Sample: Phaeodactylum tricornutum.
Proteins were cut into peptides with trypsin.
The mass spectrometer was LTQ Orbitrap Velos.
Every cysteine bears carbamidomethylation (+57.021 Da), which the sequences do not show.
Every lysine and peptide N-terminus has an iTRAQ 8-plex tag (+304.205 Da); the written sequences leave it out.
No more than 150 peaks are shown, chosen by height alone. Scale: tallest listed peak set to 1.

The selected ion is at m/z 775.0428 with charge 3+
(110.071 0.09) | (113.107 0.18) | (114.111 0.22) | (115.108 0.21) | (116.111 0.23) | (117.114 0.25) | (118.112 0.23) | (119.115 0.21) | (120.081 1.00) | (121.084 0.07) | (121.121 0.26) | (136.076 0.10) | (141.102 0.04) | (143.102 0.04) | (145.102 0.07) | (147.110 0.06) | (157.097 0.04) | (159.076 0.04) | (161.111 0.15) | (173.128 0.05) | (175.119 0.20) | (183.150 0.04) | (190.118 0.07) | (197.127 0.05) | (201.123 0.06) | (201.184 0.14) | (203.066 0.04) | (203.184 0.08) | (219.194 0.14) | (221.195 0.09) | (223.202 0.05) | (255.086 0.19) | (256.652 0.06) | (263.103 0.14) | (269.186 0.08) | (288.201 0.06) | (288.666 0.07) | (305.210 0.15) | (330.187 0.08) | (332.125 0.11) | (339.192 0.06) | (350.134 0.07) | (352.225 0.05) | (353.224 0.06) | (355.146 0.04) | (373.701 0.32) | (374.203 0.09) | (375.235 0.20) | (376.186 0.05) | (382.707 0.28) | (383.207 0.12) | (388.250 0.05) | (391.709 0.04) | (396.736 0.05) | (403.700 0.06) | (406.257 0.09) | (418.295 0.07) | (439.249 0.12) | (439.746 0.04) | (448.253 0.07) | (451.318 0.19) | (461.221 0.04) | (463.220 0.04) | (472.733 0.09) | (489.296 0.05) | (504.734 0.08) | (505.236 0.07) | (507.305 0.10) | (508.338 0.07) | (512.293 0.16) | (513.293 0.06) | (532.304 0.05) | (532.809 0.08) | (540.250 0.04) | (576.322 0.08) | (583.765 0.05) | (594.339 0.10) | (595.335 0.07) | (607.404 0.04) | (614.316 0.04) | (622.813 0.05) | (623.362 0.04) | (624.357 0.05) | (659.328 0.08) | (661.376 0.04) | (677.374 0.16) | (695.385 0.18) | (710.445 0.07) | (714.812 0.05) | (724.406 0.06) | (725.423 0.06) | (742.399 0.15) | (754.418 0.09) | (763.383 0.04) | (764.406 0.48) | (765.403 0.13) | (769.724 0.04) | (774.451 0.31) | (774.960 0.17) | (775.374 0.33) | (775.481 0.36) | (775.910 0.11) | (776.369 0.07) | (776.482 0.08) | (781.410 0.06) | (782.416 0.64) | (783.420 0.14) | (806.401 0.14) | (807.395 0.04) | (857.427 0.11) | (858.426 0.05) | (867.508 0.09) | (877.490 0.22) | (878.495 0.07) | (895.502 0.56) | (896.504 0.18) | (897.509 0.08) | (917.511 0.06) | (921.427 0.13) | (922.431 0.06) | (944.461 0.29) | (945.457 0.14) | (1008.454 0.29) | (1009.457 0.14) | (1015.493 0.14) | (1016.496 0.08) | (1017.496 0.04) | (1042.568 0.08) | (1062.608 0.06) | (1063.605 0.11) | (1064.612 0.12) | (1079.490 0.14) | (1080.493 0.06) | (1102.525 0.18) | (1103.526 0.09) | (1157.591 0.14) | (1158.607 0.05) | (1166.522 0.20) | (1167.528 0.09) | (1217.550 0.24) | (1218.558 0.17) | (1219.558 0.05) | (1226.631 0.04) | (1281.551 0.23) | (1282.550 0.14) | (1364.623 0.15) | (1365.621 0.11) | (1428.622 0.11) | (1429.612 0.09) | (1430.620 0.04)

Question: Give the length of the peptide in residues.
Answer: 18 residues.

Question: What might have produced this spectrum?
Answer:
* TTSTSLFDSASDFM[Oxidation]HSLR	secure

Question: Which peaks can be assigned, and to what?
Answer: 110.071: immonium H, 113.107: reporter, 114.111: reporter, 115.108: reporter, 116.111: reporter, 117.114: reporter, 118.112: reporter, 119.115: reporter, 121.121: reporter, 159.076: int(SA), 173.128: int(SL-28), 175.119: y(1), 201.123: int(SL), 203.066: int(DS), 256.652: y(4)^2, 263.103: int(FD), 288.201: y(2), 305.210: intact tag, 332.125: int(FDS-18), 350.134: int(FDS), 375.235: y(3), 376.186: int(LFD), 403.700: y(6)^2, 406.257: b(1), 461.221: y(7)^2, 463.220: int(SLFD), 472.733: y(8)-64^2, 489.296: b(2)-18, 504.734: y(8)^2, 505.236: y(8)^2 13C, 507.305: b(2), 512.293: y(4), 513.293: y(4) 13C, 540.250: y(9)^2, 576.322: b(3)-18, 583.765: y(10)^2, 594.339: b(3), 659.328: y(5), 677.374: b(4)-18, 695.385: b(4), 714.812: y(12)^2, 742.399: y(6)-64, 754.418: a(5), 764.406: b(5)-18, 765.403: b(5)-18 13C, 782.416: b(5), 783.420: b(5) 13C, 806.401: y(6), 857.427: y(7)-64, 858.426: y(7)-64 13C, 867.508: a(6), 877.490: b(6)-18, 878.495: b(6)-18 13C, 895.502: b(6), 896.504: b(6) 13C, 897.509: b(6) 13C2, 921.427: y(7), 922.431: y(7) 13C, 944.461: y(8)-64, 945.457: y(8)-64 13C, 1008.454: y(8), 1009.457: y(8) 13C, 1015.493: y(9)-64, 1016.496: y(9)-64 13C, 1017.496: y(9)-64 13C2, 1042.568: b(7), 1079.490: y(9), 1080.493: y(9) 13C, 1102.525: y(10)-64, 1103.526: y(10)-64 13C, 1157.591: b(8), 1166.522: y(10), 1167.528: y(10) 13C, 1217.550: y(11)-64, 1218.558: y(11)-64 13C, 1219.558: y(11)-64 13C2, 1226.631: b(9)-18, 1281.551: y(11), 1282.550: y(11) 13C, 1364.623: y(12)-64, 1365.621: y(12)-64 13C, 1428.622: y(12)